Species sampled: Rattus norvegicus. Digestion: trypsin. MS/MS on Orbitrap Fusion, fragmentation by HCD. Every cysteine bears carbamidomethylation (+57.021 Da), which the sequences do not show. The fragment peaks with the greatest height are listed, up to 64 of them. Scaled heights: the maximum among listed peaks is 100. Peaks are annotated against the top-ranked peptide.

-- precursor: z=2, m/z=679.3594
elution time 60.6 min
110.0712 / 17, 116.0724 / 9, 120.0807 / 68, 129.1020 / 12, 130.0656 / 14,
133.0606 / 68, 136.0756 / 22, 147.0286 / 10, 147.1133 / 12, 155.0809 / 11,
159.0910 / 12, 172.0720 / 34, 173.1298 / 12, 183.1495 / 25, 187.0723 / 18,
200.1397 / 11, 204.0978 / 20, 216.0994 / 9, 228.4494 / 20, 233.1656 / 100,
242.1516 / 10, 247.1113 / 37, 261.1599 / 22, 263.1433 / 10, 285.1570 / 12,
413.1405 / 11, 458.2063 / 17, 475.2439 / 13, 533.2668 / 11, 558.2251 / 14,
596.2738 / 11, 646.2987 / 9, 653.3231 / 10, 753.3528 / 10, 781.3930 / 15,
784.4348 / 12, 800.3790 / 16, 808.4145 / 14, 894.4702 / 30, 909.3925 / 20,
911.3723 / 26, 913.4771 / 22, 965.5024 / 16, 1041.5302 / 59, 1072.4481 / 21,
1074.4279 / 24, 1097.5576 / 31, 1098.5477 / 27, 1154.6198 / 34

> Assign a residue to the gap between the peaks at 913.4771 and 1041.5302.
Peak-to-peak difference 128.0531; matches glutamine (Q), residue mass 128.0586.

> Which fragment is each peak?
133.0606 [y1], 204.0978 [y2], 1097.5576 [y10], 261.1599 [b2], 913.4771 [b8], 1041.5302 [b9], 1154.6198 [b10], 187.0723 [y2-NH3], 233.1656 [a2], 242.1516 [int LQ], 110.0712 [immonium H], 120.0807 [immonium F]

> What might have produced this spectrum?
LFSSVEHLQLAN
Match probability: 99%

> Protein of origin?
Lipase maturation factor 2 (Lmf2, A1L1J9), residues 438 to 449 (other genes whose proteins hold it: 1).